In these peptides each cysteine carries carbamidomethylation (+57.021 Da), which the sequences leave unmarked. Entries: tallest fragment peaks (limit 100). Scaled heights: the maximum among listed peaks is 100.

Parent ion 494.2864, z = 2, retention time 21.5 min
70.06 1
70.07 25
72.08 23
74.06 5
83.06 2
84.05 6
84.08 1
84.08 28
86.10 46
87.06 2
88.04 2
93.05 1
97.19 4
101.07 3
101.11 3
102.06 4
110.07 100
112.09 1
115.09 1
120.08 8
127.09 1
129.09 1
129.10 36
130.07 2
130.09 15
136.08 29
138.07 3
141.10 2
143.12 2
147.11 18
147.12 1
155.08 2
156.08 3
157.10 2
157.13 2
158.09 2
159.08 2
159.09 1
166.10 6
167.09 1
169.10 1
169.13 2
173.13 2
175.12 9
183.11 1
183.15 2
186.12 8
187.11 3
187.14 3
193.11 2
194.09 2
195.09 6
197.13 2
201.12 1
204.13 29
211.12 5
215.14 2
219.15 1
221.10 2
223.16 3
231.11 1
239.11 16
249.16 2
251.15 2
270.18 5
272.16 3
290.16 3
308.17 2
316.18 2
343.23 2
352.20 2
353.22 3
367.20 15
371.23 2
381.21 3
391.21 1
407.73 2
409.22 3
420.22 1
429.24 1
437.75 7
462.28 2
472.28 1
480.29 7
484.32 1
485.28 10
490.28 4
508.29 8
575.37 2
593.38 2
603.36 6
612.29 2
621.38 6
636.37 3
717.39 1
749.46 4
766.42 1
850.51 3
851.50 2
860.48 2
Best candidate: THGLVLYGK
Est. probability: 95%
Modified residues: none | Chemical formula: C46H74N12O12 | Share of listed intensity explained: 70% | Backbone bonds with an ion: 6 of 8 | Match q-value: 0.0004 | Measured neutral mass: 986.558 Da | Stretches of unproven order: T1-H2, G3-L4
Labelled peaks: 110.07 -> H immonium, 86.10 -> L/I immonium, 129.10 -> y1-H2O, 204.13 -> y2, 136.08 -> Y immonium, 84.08 -> K-NH3 immonium, 72.08 -> V immonium, 147.11 -> y1, 239.11 -> b2, 130.09 -> y1-NH3, 367.20 -> y3, 485.28 -> p-H2O^2, 186.12 -> y2-H2O, 508.29 -> b5, 480.29 -> y4, 195.09 -> internal HG, 603.36 -> b6-H2O, 621.38 -> b6, 270.18 -> internal GLV, 74.06 -> a1, 211.12 -> a2, 490.28 -> b5-H2O, 749.46 -> y7, 409.22 -> b4, 101.11 -> K immonium, 187.11 -> y2-NH3, 593.38 -> a6, 221.10 -> b2-H2O, 308.17 -> internal HGL, 167.09 -> internal HG-CO, 391.21 -> b4-H2O

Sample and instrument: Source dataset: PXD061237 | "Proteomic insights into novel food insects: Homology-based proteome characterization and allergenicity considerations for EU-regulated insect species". The sample: material: dried whole insect powder. The proteins were cleaved with trypsin. Measured on Q Exactive HF.